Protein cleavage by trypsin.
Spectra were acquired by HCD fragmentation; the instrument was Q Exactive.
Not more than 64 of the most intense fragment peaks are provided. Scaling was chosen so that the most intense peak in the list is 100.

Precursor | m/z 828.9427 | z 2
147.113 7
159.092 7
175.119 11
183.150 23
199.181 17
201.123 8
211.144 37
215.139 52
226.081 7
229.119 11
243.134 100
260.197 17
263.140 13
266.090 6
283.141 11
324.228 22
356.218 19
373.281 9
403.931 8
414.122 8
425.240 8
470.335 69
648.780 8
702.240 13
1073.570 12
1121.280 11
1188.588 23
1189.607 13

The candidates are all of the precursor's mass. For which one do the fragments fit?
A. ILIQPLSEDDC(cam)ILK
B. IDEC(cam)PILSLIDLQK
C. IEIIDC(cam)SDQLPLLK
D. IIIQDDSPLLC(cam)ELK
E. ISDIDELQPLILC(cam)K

Selected: C, IEIIDC(cam)SDQLPLLK.

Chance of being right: 90%
Fragment matches: 147.11 (y1) | 183.15 (internal LP-CO) | 201.12 (internal ID-CO) | 211.14 (internal LP) | 215.14 (a2) | 229.12 (internal ID) | 243.13 (b2) | 260.20 (y2) | 324.23 (internal LPL) | 356.22 (b3) | 373.28 (y3) | 470.34 (y4) | 1073.57 (y9) | 1188.59 (y10)